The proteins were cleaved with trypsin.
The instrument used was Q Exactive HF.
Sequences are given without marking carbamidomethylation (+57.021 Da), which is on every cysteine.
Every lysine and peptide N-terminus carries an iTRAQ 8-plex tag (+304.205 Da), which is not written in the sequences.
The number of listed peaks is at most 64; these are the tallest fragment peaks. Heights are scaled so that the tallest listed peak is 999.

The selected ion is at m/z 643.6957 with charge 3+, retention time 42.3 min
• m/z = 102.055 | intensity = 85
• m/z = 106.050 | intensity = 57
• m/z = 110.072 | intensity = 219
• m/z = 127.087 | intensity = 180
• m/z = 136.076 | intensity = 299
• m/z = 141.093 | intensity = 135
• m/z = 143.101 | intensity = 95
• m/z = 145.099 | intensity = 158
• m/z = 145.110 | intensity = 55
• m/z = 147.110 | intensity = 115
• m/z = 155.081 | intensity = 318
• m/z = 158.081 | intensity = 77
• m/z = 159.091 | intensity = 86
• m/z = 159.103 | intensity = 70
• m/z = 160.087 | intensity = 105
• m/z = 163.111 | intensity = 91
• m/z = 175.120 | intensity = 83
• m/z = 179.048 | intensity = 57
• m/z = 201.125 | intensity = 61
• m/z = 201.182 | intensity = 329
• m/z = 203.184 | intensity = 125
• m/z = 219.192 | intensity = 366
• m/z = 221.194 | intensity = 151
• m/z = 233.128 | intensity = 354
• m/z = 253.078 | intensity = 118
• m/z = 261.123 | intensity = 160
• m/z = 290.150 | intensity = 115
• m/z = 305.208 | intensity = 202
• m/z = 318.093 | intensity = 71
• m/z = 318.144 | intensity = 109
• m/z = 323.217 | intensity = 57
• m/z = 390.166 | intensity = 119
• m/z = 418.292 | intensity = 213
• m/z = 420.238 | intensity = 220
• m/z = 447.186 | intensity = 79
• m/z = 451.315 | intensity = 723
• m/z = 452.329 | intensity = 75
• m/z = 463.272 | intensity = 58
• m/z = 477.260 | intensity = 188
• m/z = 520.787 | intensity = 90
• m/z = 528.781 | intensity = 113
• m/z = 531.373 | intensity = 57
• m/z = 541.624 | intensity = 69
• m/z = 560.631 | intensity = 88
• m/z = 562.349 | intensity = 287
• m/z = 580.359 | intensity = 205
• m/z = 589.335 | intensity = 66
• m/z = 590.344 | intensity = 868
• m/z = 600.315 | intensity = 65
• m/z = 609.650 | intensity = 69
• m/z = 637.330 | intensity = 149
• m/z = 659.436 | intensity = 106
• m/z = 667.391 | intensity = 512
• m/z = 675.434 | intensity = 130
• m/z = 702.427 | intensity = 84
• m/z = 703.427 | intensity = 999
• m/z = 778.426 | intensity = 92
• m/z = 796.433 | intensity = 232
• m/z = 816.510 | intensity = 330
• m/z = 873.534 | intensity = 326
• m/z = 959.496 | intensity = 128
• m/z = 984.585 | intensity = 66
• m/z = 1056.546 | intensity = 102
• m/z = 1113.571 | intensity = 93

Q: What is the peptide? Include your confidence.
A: DGLLIGPYESEK 99%

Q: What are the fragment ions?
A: 451.315 -> y1; 580.359 -> y2; 667.391 -> y3; 796.433 -> y4; 959.496 -> y5; 1056.546 -> y6; 528.781 -> y6^2; 1113.571 -> y7; 420.238 -> b1; 477.260 -> b2; 590.344 -> b3; 703.427 -> b4; 816.510 -> b5; 873.534 -> b6; 778.426 -> y4-H2O; 562.349 -> a3; 675.434 -> a4; 127.087 -> internal-GP-CO; 155.081 -> internal-GP; 233.128 -> internal-PY-CO; 261.123 -> internal-PY; 318.144 -> internal-GPY; 390.166 -> internal-PYE; 447.186 -> internal-GPYE; 102.055 -> imm(E); 136.076 -> imm(Y)

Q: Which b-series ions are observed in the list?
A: b1, b2, b3, b4, b5 and b6.

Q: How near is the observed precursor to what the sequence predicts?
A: The error is -3.3 ppm relative to the theoretical m/z of 643.6978.